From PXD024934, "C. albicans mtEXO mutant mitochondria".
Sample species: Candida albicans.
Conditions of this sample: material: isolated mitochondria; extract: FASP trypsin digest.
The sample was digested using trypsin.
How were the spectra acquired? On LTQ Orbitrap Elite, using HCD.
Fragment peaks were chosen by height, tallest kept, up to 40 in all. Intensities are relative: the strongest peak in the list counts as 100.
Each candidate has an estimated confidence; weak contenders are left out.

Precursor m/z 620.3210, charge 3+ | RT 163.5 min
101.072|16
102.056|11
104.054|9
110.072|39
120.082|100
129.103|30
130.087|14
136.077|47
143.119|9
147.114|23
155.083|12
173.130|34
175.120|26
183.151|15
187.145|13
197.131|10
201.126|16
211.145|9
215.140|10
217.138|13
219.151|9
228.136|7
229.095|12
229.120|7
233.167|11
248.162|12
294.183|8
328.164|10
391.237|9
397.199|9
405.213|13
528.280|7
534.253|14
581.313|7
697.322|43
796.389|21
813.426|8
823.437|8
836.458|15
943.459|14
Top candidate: SINNVFLQFVYETER (prob. 99%)
Mods: none
Monoisotopic mass: 1857.9261 Da
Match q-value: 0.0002
Observed mass: 1857.941 Da
Order not shown by the fragments: S1-I2, N3-V5, F6-Q8, T13-E14
Fragment assignments: {"101.072": "imm Q", "102.056": "imm E", "120.082": "imm F", "136.077": "imm Y", "173.130": "a2", "175.120": "y1", "201.126": "b2", "228.136": "internal IN", "229.095": "internal NN", "328.164": "internal NNV", "405.213": "y3", "528.280": "b5", "534.253": "y4", "697.322": "y5", "796.389": "y6", "943.459": "y7"}